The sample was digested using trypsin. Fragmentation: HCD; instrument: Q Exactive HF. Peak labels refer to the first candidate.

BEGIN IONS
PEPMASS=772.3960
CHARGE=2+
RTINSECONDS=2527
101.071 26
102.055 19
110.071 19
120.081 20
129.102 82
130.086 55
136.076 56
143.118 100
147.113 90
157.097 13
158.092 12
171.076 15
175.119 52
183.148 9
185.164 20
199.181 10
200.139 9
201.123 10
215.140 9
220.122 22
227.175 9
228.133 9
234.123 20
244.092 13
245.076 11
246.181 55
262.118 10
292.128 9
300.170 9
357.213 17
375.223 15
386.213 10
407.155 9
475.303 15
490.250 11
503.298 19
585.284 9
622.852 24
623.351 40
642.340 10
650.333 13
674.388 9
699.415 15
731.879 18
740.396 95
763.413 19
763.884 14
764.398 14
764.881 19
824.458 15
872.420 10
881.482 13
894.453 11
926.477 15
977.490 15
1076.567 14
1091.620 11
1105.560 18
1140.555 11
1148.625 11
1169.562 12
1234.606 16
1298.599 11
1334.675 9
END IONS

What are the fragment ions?
imm. Q (101.071), imm. E (102.055), imm. F (120.081), y1-H2O (129.102), y1-NH3 (130.086), imm. Y (136.076), y1 (147.113), a2 (234.123), y2 (246.181), b2 (262.118), y3-H2O (357.213), y3 (375.223), b3-H2O (386.213), internal YQD (407.155), a4 (475.303), y4 (490.250), b4 (503.298), b9^2 (585.284), b5 (650.333), b6-CH4SO (699.415), precursor-CH4SO^2 (740.396), b6 (763.413), precursor-NH3^2 (763.884), y7 (894.453), b7 (926.477), y8-CH4SO (977.490), b9-CH4SO (1105.560), y9 (1140.555), b9 (1169.562), b10-CH4SO (1234.606), b10 (1298.599)

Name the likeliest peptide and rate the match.
NFK[Methyl]VM[Oxidation]IYQDEVK
ID confidence: 90%